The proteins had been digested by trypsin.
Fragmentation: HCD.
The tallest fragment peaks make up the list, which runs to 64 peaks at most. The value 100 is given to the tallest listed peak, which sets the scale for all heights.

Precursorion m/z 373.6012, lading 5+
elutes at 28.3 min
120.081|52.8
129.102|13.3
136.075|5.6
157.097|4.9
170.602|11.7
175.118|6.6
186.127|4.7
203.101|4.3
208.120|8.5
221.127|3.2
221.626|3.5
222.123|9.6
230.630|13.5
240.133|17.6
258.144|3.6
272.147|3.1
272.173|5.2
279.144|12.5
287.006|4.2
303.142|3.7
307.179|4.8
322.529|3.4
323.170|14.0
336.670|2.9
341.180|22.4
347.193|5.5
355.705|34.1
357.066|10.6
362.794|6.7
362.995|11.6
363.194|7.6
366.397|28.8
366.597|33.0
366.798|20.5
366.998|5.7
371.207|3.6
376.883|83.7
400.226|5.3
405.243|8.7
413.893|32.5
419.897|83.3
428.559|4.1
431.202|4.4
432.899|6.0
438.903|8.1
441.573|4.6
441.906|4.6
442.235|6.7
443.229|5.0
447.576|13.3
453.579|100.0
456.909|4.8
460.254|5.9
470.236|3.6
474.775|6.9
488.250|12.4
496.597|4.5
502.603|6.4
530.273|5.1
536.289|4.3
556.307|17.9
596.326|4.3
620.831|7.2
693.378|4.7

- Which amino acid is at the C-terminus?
  R (arginine).

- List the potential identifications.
  EKTFTEYRVPGRQPR (confidence 99%)

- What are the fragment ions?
  y1 175.118
y2 272.173
y3 400.226
y5++ 307.179
y6++ 355.705
y7++ 405.243
y8+++ 322.529
y9+++ 376.883
y10+++ 419.897
y11+++ 453.579
y12+++ 502.603
y13+++ 536.289
b2 258.144
y5-NH3 596.326
y6-NH3 693.378
y6-NH3++ 347.193
y8-NH3++ 474.775
y9-NH3++ 556.307
y10-NH3++ 620.831
b2-H2O 240.133
b3-H2O 341.180
b4-H2O 488.250
Imm-F 120.081
Imm-Y 136.075

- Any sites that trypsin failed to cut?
  The number of missed sites is 3: after K2, R8 and R12.

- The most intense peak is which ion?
  The ion y11+++ gives the peak at m/z 453.579; it corresponds to the last 11 residues (TEYRVPGRQPR), charge 3+.